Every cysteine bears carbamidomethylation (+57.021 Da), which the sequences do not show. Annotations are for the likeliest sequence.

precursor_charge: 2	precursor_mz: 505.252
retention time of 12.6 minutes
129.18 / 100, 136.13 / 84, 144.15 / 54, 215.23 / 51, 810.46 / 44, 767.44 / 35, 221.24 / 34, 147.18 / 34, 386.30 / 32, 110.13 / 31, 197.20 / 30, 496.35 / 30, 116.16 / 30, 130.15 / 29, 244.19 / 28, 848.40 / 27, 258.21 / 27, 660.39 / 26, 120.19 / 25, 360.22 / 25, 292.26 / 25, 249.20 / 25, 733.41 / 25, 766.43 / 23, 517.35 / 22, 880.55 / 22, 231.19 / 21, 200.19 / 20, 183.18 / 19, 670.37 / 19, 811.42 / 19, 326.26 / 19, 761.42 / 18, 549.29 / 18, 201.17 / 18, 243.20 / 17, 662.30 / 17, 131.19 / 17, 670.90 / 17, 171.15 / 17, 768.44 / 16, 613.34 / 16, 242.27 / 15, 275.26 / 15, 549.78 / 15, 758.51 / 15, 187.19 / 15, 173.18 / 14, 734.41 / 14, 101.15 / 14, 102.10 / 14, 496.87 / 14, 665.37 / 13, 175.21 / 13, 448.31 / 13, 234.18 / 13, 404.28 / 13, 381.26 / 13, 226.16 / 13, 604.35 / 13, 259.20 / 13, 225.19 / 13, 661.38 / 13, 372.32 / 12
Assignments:
  129.18 y_1-H2O
  810.46 y_7
  147.18 y_1
  244.19 y_2-H2O
  120.19 imm(F)
  200.19 b_2
  183.18 b_2-NH3
  811.42 y_7 iso1
ID: AQNSIFSDK 90%
Chemical formula: C43H68N12O16; Bond coverage: 2 of 8; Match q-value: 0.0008; Protein: ORC1-type DNA replication protein (Nmar_1683, A9A2Q2); Protein's organism: Nitrosopumilus maritimus; Precursor neutral mass: 1008.489 Da; Residues the ladder does not order: A1-Q2, N3-D8

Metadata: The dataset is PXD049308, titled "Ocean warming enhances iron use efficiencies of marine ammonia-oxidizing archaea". The sample derives from Nitrosopumilus maritimus SCM1. Sample conditions: strain: SCM1; material: whole cells; medium: trace metal clean medium with 1 mM ammonia. Proteins were subjected to digestion with trypsin. Acquisition instrument: Orbitrap Fusion. MS2 resolution: low (0.5 m/z tolerance).